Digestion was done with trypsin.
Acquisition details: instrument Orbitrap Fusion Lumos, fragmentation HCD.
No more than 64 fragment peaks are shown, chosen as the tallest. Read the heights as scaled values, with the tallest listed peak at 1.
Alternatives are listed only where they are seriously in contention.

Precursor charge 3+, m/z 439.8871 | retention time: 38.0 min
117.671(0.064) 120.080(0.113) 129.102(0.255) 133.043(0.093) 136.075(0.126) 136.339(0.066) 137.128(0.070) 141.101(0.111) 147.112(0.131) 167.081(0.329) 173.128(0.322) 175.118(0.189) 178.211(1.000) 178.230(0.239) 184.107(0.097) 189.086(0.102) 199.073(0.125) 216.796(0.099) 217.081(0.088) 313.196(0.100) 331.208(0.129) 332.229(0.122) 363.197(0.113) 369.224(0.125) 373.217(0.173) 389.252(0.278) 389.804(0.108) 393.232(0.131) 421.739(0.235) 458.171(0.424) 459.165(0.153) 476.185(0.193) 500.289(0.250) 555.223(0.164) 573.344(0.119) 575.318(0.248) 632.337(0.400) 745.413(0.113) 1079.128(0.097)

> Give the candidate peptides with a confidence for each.
QMSEPLDQK(gg)K - near certain, 98%

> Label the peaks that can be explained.
147.112 (y1), 389.252 (y2), 632.337 (y4), 745.413 (y5), 373.217 (y5++), 421.739 (y6++), 476.185 (b4), 129.102 (y1-H2O), 500.289 (y3-NH3), 458.171 (b4-H2O), 555.223 (b5-H2O)

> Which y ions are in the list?
y1, y2, y4, y5 and y6.

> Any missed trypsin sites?
Zero missed sites.